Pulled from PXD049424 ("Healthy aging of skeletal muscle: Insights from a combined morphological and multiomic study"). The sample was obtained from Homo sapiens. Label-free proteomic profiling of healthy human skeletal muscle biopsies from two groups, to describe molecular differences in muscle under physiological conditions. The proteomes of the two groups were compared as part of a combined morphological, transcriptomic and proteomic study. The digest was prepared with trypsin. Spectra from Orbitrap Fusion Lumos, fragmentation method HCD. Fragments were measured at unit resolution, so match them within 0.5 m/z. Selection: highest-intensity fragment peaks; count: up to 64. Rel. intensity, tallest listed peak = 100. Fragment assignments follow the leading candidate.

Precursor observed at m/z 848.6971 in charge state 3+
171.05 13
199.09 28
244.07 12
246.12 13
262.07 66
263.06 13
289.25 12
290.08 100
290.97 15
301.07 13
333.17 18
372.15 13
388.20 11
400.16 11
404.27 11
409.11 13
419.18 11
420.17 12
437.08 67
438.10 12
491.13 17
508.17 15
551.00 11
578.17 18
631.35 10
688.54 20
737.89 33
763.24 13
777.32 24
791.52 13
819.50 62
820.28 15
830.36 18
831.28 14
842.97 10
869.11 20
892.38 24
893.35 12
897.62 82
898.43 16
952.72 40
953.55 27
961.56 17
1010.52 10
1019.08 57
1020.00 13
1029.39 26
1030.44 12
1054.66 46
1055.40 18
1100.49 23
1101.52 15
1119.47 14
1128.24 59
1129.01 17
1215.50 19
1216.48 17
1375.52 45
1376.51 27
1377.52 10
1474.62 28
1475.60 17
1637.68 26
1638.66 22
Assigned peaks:
- 246.12: y2
- 262.07: a2
- 290.08: b2
- 333.17: y3
- 404.27: y4
- 409.11: a3
- 419.18: b3-H2O
- 437.08: b3
- 438.10: b3 iso1
- 491.13: y5
- 508.17: b4
- 551.00: y11^2
- 578.17: y6
- 688.54: y13^2
- 737.89: y14^2
- 777.32: y8
- 819.50: y15^2
- 842.97: parent-H2O^3
- 869.11: y16^2
- 892.38: y9
- 893.35: y9 iso1
- 897.62: y17^2
- 961.56: y18^2
- 1019.08: y19^2
- 1029.39: y10
- 1030.44: y10 iso1
- 1054.66: y20^2
- 1100.49: y11
- 1101.52: y11 iso1
- 1128.24: y21^2
- 1215.50: y12
- 1216.48: y12 iso1
- 1375.52: y13
- 1376.51: y13 iso1
- 1474.62: y14
- 1475.60: y14 iso1
- 1637.68: y15
- 1638.66: y15 iso1
Suggested sequence: C(+57.02)EFADQGVYVC(+57.02)DAHDAQSSASVK - confident
Modifications: carbamidomethylation on C1 and carbamidomethylation on C11 | Molecular formula: C105H158N30O40S2 | Theoretical neutral mass: 2543.0693 Da | Error: +0.1 ppm | Share of listed intensity explained: 74% | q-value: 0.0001 | Protein: Obscurin (OBSCN, Q5VST9) | Location: 2227-2249 | Observed mass: 2543.069 Da | Order not shown by the fragments: C1-E2, A16-Q17, V22-K23